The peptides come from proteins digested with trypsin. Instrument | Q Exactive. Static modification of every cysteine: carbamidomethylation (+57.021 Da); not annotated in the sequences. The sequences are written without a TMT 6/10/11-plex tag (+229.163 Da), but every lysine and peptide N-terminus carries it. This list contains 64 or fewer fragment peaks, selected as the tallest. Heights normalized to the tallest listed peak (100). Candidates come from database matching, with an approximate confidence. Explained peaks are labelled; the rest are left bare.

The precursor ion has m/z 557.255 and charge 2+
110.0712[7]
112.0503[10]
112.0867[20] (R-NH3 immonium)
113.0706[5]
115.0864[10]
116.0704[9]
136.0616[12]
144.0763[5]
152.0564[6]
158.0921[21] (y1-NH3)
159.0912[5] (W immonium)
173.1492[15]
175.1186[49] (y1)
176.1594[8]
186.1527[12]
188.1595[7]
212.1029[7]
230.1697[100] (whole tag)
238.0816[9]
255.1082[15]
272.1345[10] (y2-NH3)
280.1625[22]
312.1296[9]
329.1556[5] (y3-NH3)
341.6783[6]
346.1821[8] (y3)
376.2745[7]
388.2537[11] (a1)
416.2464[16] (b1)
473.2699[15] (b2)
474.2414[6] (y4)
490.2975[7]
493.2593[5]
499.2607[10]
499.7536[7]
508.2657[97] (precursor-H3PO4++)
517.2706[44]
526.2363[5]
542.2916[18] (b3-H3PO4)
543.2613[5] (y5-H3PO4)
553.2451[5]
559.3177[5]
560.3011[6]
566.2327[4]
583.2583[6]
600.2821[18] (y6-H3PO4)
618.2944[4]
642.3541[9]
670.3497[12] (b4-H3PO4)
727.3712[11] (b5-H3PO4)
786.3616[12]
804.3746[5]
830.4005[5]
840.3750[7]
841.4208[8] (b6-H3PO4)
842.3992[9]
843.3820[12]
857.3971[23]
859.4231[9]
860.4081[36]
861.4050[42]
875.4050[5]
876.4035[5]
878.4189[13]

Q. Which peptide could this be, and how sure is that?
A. WGS(+79.97)QGNR, 0.99

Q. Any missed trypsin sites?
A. Missed cleavages: none.

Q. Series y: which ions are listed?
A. y1, y3 and y4.

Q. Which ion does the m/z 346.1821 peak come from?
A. The ion at m/z 346.1821 is y3, corresponding to the last 3 residues (GNR), charge 1+.